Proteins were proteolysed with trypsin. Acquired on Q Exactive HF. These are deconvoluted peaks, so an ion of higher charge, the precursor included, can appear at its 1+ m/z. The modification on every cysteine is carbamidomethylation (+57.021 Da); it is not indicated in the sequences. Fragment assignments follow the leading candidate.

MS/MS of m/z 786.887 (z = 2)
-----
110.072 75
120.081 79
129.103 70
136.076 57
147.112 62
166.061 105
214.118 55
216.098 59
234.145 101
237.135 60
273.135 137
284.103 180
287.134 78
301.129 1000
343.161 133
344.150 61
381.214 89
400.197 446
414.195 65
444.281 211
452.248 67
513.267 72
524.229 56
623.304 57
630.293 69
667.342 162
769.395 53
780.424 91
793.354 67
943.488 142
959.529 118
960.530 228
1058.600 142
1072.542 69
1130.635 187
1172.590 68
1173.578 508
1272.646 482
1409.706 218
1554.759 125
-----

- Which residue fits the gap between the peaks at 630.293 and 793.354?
  Here the gap is 163.061, a match for tyrosine (Y) with its residue mass of 163.063.

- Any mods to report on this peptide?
  None.

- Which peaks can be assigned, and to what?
  y1 (147.112), y2 (234.145), y3 (381.214), y4 (452.248), y7 (667.342), y8 (780.424), y9 (943.488), y11 (1173.578), y12 (1272.646), y13 (1409.706), b2 (301.129), b3 (400.197), b5 (630.293), b6 (793.354), y1-H2O (129.103), a2 (273.135), int. GSA (216.098), int. HV (237.135), int. GSAA (287.134), Imm-H (110.072), Imm-F (120.081), Imm-Y (136.076)

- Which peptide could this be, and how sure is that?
  YHVTEYLGSAAFSK
Match confidence: 99%

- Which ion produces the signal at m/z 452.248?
  The ion at m/z 452.248 is y4, corresponding to the last 4 residues (AFSK), charge 1+.

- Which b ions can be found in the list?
  b2, b3, b5 and b6.

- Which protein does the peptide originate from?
  Protein kinase domain-containing protein (AN1_LOCUS6378, A0A654EQ67), residues 858 to 871; it is shared, with other genes numbering 10.

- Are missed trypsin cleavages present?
  None.